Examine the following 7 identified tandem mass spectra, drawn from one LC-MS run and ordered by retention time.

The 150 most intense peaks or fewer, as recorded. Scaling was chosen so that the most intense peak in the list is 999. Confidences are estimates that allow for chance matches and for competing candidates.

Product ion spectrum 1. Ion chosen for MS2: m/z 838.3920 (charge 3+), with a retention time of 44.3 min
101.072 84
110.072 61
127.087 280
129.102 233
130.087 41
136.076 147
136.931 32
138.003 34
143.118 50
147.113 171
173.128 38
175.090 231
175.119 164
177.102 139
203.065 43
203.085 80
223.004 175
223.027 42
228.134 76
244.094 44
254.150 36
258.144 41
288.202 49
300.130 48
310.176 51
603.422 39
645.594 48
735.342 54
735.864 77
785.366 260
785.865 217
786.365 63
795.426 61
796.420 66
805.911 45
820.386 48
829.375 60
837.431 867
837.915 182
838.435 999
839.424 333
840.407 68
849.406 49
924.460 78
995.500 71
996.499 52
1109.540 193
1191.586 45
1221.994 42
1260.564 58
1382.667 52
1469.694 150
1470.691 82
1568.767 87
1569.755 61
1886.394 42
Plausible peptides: {"AMDSGQNLQVSC[Carbamidomethyl]LNAEQNQHLR": 0.90}
Calculated monoisotopic mass: 2512.1547 Da
Source protein: Hydroxyproline dehydrogenase (PRODH2, Q9UF12)
Taxon: Homo sapiens
Observed mass: 2512.154 Da
Assignments: immonium Q (101.07); immonium H (110.07); a2 (175.09); y1 (175.12); b2 (203.09); y2 (288.20); int(GQN) (300.13); y12++ (735.34); y6 (795.43); y14-NH3++ (840.41); y7 (924.46); y8 (995.50); y8 isotope (996.50); y9 (1109.54); y11 (1382.67); y12 (1469.69); y12 isotope (1470.69); y13 (1568.77)

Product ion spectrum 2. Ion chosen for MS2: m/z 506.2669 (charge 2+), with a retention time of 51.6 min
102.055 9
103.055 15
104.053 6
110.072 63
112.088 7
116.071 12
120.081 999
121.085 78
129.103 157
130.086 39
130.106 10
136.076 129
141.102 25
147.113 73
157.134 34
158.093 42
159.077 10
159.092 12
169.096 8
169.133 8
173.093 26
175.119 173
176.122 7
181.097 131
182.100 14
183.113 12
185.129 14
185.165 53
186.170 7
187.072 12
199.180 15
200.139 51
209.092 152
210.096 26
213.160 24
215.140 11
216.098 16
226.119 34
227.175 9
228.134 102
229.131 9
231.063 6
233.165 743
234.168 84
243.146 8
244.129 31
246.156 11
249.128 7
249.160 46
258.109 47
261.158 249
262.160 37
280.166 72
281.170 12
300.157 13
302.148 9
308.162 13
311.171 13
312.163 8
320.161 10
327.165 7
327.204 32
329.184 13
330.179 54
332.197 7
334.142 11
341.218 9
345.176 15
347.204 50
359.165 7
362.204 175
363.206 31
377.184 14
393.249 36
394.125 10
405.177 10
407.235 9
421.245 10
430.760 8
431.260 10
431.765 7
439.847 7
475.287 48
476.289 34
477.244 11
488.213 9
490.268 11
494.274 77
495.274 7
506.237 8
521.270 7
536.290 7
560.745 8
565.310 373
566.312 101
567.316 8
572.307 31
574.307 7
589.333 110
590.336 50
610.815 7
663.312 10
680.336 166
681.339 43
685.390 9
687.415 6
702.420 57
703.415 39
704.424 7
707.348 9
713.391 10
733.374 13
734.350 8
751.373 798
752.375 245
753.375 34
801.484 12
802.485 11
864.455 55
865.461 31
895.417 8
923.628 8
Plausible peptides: {"FIADAFTAR": 0.99}
Calculated monoisotopic mass: 1010.5185 Da
Source protein: Phenazine biosynthesis-like domain-containing protein (PBLD, P30039)
Taxon: Homo sapiens
Observed mass: 1010.519 Da
Assignments: immonium R-NH3 (112.09); immonium F (120.08); immonium F isotope (121.09); int(IA-CO) (157.13); y1-NH3 (158.09); int(AD-CO) (159.08); int(TA) (173.09); y1 (175.12); y1 isotope (176.12); int(IA) (185.13); int(AD) (187.07); y2-NH3 (229.13); a2 (233.17); a2 isotope (234.17); y2 (246.16); int(ADA) (258.11); b2 (261.16); b2 isotope (262.16); int(IAD) (300.16); int(AFT-H2O) (302.15); int(AFT) (320.16); y3-NH3 (330.18); b3 (332.20); int(DAF) (334.14); y3 (347.20); int(ADAF) (405.18); y4-NH3 (477.24); y4 (494.27); y4 isotope (495.27); y5 (565.31); y5 isotope (566.31); y5 2nd isotope (567.32); y6-NH3 (663.31); y6 (680.34); y6 isotope (681.34); y7-NH3 (734.35); y7 (751.37); y7 isotope (752.38); y7 2nd isotope (753.38); y8 (864.46); y8 isotope (865.46)

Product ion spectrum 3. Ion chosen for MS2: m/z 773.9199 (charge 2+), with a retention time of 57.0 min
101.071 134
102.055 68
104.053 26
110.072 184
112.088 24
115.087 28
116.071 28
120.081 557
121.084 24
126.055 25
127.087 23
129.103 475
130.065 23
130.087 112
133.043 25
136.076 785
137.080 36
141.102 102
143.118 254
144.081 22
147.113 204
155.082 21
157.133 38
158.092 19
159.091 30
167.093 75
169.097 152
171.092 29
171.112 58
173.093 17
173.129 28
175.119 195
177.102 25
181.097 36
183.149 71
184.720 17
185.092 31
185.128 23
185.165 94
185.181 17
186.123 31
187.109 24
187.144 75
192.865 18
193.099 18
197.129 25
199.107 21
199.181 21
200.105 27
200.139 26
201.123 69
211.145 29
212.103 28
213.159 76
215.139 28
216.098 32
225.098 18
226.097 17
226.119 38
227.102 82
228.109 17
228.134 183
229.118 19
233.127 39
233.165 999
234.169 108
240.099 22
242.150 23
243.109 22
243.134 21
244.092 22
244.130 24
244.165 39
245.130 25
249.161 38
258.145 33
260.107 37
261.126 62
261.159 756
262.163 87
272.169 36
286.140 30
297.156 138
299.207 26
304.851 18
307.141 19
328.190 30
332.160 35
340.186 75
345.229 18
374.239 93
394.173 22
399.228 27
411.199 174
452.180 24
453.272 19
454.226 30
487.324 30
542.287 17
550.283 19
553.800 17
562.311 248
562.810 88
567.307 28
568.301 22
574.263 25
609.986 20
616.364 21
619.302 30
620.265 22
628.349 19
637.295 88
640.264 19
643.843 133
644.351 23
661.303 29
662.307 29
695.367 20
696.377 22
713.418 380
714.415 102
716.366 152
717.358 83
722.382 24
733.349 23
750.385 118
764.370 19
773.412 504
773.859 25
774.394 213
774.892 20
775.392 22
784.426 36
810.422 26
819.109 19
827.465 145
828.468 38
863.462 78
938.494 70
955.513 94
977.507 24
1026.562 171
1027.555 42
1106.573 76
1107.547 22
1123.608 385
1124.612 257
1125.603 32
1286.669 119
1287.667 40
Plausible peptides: {"FIYPAQNPELLNK": 0.99}
Calculated monoisotopic mass: 1545.8191 Da
Source protein: NAD(P) transhydrogenase, mitochondrial (NNT, Q13423)
Taxon: Homo sapiens
Observed mass: 1545.825 Da
Assignments: immonium Q (101.07); immonium E (102.06); immonium F (120.08); immonium F isotope (121.08); y1-H2O (129.10); y1-NH3 (130.09); immonium Y (136.08); immonium Y isotope (137.08); int(PA-CO) (141.10); y1 (147.11); int(PA) (169.10); int(PE-CO) (199.11); int(AQ) (200.11); int(LN-CO) (200.14); int(NP) (212.10); int(EL-CO) (215.14); int(PE) (227.10); int(LN) (228.13); a2 (233.17); a2 isotope (234.17); int(QN) (243.11); int(EL) (243.13); y2-NH3 (244.13); b2 (261.16); b2 isotope (262.16); int(PAQ) (297.16); int(YPA) (332.16); int(PEL) (340.19); y3 (374.24); int(PAQN) (411.20); int(PELL) (453.27); int(NPEL) (454.23); y4 (487.32); y10-NH3++ (553.80); y10++ (562.31); y10++ isotope (562.81); y5 (616.36); int(PAQNPE) (637.30); y11++ (643.84); y6 (713.42); y6 isotope (714.42); y7-NH3 (810.42); y7 (827.47); y7 isotope (828.47); y8-NH3 (938.49); y8 (955.51); y9 (1026.56); y10-NH3 (1106.57); y10 (1123.61); y10 isotope (1124.61); b11 (1286.67); b11 isotope (1287.67)

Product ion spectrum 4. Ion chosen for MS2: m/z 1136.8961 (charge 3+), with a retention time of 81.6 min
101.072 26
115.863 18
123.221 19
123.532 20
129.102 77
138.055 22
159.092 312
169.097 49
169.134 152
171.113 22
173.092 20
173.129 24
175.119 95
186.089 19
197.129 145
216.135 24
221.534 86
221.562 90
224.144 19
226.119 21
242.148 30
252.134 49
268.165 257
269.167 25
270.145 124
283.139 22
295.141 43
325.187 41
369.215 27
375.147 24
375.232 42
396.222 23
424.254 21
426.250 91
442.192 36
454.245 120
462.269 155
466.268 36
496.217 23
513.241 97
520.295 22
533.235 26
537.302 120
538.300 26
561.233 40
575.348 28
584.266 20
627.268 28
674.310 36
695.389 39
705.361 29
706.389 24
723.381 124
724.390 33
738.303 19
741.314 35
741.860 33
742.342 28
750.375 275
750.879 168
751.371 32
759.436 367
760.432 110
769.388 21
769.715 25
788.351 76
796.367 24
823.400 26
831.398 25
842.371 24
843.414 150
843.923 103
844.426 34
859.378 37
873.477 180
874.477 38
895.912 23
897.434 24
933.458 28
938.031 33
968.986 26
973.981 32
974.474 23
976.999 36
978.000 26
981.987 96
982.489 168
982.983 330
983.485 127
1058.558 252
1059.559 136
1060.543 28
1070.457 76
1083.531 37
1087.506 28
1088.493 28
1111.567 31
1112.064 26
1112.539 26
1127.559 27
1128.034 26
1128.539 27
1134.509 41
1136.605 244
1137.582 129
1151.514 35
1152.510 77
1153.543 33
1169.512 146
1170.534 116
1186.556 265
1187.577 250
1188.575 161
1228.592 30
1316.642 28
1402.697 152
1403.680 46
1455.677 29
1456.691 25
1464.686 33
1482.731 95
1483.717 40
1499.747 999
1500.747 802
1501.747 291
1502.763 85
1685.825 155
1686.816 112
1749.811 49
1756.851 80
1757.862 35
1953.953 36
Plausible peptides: {"ATSDWLNANNVPATPVAWPSQEGQNPSLSSIR at M+1": 0.90}
Calculated monoisotopic mass: 3406.6542 Da
Source protein: Carbamoyl-phosphate synthase [ammonia], mitochondrial (CPS1, P31327)
Taxon: Homo sapiens
Observed mass: 3407.666 Da (M+1 peak)
Assignments: immonium Q (101.07); immonium W (159.09); int(PA) (169.10); int(VP-CO) (169.13); int(VA) (171.11); b2 (173.09); y1 (175.12); int(NA) (186.09); int(VP) (197.13); int(PAT-H2O) (252.13); int(VPA) (268.17); int(VPA) isotope (269.17); int(PAT) (270.15); int(VPAT) (369.22); b4 (375.15); y3 (375.23); int(PSQE) (442.19); int(PVAW) (454.25); y4 (462.27); int(PATPV) (466.27); a5 (533.24); int(PATPVA) (537.30); int(PATPVA) isotope (538.30); b5 (561.23); y5 (575.35); b6 (674.31); y14-NH3++ (741.86); y14++ (750.38); y14++ isotope (750.88); y7 (759.44); b7 (788.35); a8 (831.40); b8-NH3 (842.37); y15++ (843.41); y15++ isotope (843.92); y15++ 2nd isotope (844.43); b8 (859.38); y8 (873.48); y8 isotope (874.48); y18++ (977.00); y10 (1058.56); y10 isotope (1059.56); b10-NH3 (1070.46); y21++ (1111.57); y21++ isotope (1112.06); b11-NH3 (1169.51); b11 (1186.56); y11 (1187.58); y11 isotope (1188.58); y13 (1402.70); b14 (1455.68); b14 isotope (1456.69); y14-NH3 (1482.73); y14 (1499.75); y14 isotope (1500.75); y14 2nd isotope (1501.75); y14 3rd isotope (1502.76); y15 (1685.83); y15 isotope (1686.82); y16 (1756.85); y16 isotope (1757.86)

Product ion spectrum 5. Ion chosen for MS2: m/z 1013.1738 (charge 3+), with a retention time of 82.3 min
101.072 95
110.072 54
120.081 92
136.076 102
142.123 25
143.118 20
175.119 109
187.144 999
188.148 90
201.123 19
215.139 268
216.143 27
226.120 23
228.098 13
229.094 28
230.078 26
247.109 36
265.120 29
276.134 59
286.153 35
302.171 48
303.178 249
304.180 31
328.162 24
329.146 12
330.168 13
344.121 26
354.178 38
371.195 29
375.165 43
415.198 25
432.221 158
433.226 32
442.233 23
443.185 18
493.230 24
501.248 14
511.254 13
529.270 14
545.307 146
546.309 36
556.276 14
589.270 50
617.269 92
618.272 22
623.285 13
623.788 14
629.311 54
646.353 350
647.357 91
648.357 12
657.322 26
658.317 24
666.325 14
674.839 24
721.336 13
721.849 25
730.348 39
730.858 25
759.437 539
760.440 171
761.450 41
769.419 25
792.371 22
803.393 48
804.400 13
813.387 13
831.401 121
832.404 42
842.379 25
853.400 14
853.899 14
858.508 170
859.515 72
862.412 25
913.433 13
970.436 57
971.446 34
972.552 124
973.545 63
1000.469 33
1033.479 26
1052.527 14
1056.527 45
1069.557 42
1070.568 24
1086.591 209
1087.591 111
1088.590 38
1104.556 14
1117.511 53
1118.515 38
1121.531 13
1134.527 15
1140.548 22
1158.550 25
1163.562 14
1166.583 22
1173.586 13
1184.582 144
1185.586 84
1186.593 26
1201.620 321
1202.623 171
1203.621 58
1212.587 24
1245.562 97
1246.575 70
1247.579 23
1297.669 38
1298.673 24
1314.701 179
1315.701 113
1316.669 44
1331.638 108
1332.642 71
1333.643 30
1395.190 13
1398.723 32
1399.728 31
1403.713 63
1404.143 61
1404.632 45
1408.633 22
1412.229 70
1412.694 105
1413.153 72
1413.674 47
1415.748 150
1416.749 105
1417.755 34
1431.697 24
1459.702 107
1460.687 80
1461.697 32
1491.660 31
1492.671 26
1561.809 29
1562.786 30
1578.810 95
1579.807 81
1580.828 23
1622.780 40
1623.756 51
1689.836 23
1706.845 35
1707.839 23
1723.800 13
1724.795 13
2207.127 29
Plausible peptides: {"TISSASFHPQQFQYTLDNNVLTLEQR": 0.99}
Calculated monoisotopic mass: 3036.4941 Da
Source protein: Phytanoyl-CoA dioxygenase, peroxisomal (PHYH, O14832)
Taxon: Homo sapiens
Observed mass: 3036.500 Da
Assignments: immonium Q (101.07); immonium H (110.07); immonium F (120.08); immonium Y (136.08); y1 (175.12); a2 (187.14); a2 isotope (188.15); int(IS) (201.12); b2 (215.14); b2 isotope (216.14); int(PQ) (226.12); int(NN) (229.09); int(DN) (230.08); int(YT-H2O) (247.11); int(YT) (265.12); int(QF) (276.13); y2-NH3 (286.15); b3 (302.17); y2 (303.18); y2 isotope (304.18); int(NNV) (328.16); int(TLD) (330.17); int(DNN) (344.12); int(PQQ) (354.18); b4-H2O (371.20); y3-NH3 (415.20); y3 (432.22); y3 isotope (433.23); b5-H2O (442.23); int(YTLD) (493.23); int(PQQF) (501.25); b6-H2O (529.27); y4 (545.31); y4 isotope (546.31); y5 (646.35); y5 isotope (647.36); y5 2nd isotope (648.36); b12-H2O++ (657.32); b12++ (666.33); b13-NH3++ (721.85); b13++ (730.35); y6 (759.44); y6 isotope (760.44); y6 2nd isotope (761.45); int(PQQFQY) (792.37); b8-H2O (813.39); b8 (831.40); b8 isotope (832.40); b15-H2O++ (853.40); b15-H2O++ isotope (853.90); y7 (858.51); y7 isotope (859.52); b15++ (862.41); y8 (972.55); b18++ (1033.48); b10 (1056.53); y9-NH3 (1069.56); y9-NH3 isotope (1070.57); y9 (1086.59); y9 isotope (1087.59); y9 2nd isotope (1088.59); b11 (1184.58); b11 isotope (1185.59); b11 2nd isotope (1186.59); y10 (1201.62); y10 isotope (1202.62); y10 2nd isotope (1203.62); y11-NH3 (1297.67); y11-NH3 isotope (1298.67); y11 (1314.70); y11 isotope (1315.70); b12 (1331.64); b12 isotope (1332.64); b12 2nd isotope (1333.64); y12-NH3 (1398.72); y12-NH3 isotope (1399.73); y12 (1415.75); y12 isotope (1416.75); y12 2nd isotope (1417.76); a13 (1431.70); b13 (1459.70); y13-NH3 (1561.81); y13 (1578.81); y13 isotope (1579.81); b14 (1622.78); y14-NH3 (1689.84); b15 (1723.80); b15 isotope (1724.80); y18 (2207.13)

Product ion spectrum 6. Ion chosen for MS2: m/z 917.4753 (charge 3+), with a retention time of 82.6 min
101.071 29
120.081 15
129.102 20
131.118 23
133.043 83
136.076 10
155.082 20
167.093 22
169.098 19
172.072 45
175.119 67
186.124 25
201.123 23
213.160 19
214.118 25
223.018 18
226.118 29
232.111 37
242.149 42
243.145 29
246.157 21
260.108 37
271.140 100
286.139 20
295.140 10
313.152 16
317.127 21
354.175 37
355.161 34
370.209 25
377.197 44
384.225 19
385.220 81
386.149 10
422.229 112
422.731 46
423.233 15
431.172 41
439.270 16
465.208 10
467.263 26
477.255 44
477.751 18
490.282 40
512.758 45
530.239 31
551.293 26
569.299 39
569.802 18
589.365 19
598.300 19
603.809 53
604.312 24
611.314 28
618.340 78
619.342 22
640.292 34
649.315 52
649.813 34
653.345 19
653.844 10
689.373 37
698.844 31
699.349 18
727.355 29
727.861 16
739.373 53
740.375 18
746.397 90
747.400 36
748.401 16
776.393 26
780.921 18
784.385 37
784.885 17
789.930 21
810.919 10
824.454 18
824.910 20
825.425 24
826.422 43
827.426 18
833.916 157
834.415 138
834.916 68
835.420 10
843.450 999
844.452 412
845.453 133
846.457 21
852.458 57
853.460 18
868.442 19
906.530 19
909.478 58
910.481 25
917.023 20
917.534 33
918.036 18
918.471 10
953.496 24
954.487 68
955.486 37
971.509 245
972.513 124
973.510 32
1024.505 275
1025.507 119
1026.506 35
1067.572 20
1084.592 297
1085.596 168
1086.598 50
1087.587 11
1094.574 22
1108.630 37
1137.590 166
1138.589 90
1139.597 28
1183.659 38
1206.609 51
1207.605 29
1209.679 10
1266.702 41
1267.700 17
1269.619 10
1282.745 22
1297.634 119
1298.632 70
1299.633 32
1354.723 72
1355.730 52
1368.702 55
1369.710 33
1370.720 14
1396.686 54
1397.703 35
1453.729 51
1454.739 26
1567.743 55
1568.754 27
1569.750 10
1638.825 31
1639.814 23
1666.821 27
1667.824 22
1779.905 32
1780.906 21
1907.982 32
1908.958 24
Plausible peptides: {"N[Deamidated]LRPEQLGDIC[Carbamidomethyl]VGNVLQPGAGAIMAR": 0.99}
Calculated monoisotopic mass: 2749.4004 Da
Source protein: 3-ketoacyl-CoA thiolase, peroxisomal (ACAA1, P09110)
Taxon: Homo sapiens
Observed mass: 2749.404 Da
Assignments: immonium Q (101.07); immonium C(cam) (133.04); int(PG) (155.08); int(GN) (172.07); y1 (175.12); int(NV-CO) (186.12); a2 (201.12); int(VL) (213.16); int(NV) (214.12); int(QP) (226.12); int(C[Carbamidomethyl]V-CO) (232.11); int(QL) (242.15); y2 (246.16); int(C[Carbamidomethyl]V) (260.11); int(VGN) (271.14); int(LGD) (286.14); int(C[Carbamidomethyl]VG) (317.13); int(QPGA) (354.18); int(PEQ) (355.16); int(VGNV) (370.21); y3 (377.20); int(GNVL) (384.23); b3 (385.22); y9++ (422.23); y9++ isotope (422.73); y9++ 2nd isotope (423.23); int(C[Carbamidomethyl]VGN) (431.17); int(PGAGAI) (467.26); y4 (490.28); b9++ (512.76); b10++ (569.30); b10++ isotope (569.80); b5 (611.31); y6 (618.34); y6 isotope (619.34); int(PEQLGD) (640.29); b11++ (649.32); b11++ isotope (649.81); y7 (689.37); b12++ (698.84); b12++ isotope (699.35); b13++ (727.36); b13++ isotope (727.86); b6 (739.37); b6 isotope (740.38); y8 (746.40); y8 isotope (747.40); y8 2nd isotope (748.40); b14++ (784.39); b14++ isotope (784.89); b15-H2O++ (824.91); y9-NH3 (826.42); y9-NH3 isotope (827.43); b15++ (833.92); b15++ isotope (834.42); b15++ 2nd isotope (834.92); b15++ 3rd isotope (835.42); y9 (843.45); y9 isotope (844.45); y9 2nd isotope (845.45); y9 3rd isotope (846.46); b7 (852.46); b7 isotope (853.46); b8 (909.48); b8 isotope (910.48); b17++ (954.49); y10 (971.51); y10 isotope (972.51); y10 2nd isotope (973.51); b9 (1024.51); b9 isotope (1025.51); b9 2nd isotope (1026.51); y11-NH3 (1067.57); y11 (1084.59); y11 isotope (1085.60); y11 2nd isotope (1086.60); b10 (1137.59); b10 isotope (1138.59); b10 2nd isotope (1139.60); y12 (1183.66); y14 (1354.72); y14 isotope (1355.73); a12 (1368.70); a12 isotope (1369.71); a12 2nd isotope (1370.72); b12 (1396.69); b14 (1567.74); b14 isotope (1568.75); b14 2nd isotope (1569.75); a15 (1638.83); b15 (1666.82); b15 isotope (1667.82); b16 (1779.91); b16 isotope (1780.91); b17 (1907.98)

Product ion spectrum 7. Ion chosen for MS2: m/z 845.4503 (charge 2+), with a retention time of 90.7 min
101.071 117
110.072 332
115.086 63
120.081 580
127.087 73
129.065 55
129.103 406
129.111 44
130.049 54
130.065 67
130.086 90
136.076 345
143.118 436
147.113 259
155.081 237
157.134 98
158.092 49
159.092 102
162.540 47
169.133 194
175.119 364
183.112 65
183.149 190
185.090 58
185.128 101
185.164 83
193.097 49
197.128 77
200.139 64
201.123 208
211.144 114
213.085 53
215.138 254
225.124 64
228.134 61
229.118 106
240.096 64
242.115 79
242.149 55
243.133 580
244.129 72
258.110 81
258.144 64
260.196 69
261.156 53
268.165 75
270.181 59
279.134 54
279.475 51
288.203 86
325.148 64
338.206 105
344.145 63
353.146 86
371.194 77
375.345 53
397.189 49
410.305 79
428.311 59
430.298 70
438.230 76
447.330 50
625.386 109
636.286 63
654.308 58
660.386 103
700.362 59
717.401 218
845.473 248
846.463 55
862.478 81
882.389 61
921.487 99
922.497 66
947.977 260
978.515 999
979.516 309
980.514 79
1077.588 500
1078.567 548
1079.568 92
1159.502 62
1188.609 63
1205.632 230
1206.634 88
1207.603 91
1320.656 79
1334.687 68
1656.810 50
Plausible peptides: {"ELLEQVGGFGPFQLR": 0.99}
Calculated monoisotopic mass: 1688.8886 Da
Source protein: Solute carrier family 22 member 7 (SLC22A7, Q9Y694)
Taxon: Homo sapiens
Observed mass: 1688.886 Da
Assignments: immonium Q (101.07); immonium F (120.08); y1-NH3 (158.09); y1 (175.12); a2 (215.14); b2-H2O (225.12); b2 (243.13); y2 (288.20); b3-H2O (338.21); int(LEQ) (371.19); y5 (660.39); y6 (717.40); y8 (921.49); y8 isotope (922.50); y9 (978.52); y9 isotope (979.52); y9 2nd isotope (980.51); y10 (1077.59); y11-NH3 (1188.61); y11 (1205.63); y11 isotope (1206.63); y12 (1334.69)

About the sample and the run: Species sampled: Homo sapiens. Experimental condition: material: liver tissue; method: LC-MS/MS, Q Exactive HF. Precursors were fragmented using HCD.